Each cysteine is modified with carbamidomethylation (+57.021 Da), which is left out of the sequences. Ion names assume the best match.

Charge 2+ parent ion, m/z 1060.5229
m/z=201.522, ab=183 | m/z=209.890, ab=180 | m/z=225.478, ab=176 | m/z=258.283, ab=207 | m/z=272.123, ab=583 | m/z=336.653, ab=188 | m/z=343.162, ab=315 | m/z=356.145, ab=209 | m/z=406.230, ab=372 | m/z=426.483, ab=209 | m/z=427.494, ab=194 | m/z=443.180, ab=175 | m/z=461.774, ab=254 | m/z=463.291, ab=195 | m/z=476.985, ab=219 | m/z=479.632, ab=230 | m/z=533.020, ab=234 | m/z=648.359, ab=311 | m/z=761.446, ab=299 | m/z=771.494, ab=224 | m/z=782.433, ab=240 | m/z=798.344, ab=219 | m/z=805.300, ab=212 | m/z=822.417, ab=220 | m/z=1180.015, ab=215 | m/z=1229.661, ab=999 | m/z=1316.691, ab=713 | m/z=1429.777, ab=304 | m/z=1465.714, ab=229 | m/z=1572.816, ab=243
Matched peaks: 406.23 = y4, 648.36 = y6, 761.45 = y7, 1229.66 = y11, 1316.69 = y12, 1429.78 = y13, 272.12 = b3, 343.16 = b4, 356.15 = internal PEE, 443.18 = internal SPEE
Likeliest peptide: DGVASTCISPEEIIIEGTTK
Reliability: probable, 90%
Mods: only the fixed ones; Monoisotopic mass: 2119.0355 Da; Error: -2.0 ppm; Share of listed intensity explained: 50%; Protein: YD repeat protein (Fjoh_0606, A5FMC0); Position in protein: 1492-1511; Measured neutral mass: 2119.031 Da; Residues whose order the peaks leave open: D1-V3, S5-C7, P10-I13, I15-E16, G17-K20

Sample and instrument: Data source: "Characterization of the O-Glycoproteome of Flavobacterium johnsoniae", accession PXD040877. Origin (species): Flavobacterium johnsoniae UW101. The sample: strain: UW101; extract: SDS-PAGE gel bands, trypsin digest. The peptides come from proteins digested with trypsin. Data acquired on Orbitrap Fusion Lumos.